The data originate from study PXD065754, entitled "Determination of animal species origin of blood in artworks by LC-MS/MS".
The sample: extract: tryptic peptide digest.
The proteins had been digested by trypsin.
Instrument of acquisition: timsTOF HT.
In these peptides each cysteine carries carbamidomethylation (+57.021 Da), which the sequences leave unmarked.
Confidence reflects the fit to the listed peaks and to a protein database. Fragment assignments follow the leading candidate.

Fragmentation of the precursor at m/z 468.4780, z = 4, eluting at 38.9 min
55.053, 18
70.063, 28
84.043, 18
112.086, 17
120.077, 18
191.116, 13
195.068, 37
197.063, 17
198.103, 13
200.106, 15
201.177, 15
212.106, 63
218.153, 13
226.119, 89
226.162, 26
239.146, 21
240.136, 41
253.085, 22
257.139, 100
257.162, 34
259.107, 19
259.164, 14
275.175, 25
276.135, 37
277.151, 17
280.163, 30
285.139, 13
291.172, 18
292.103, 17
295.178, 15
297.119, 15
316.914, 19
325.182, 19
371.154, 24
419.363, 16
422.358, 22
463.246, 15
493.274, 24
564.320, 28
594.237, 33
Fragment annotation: -
Match: unknown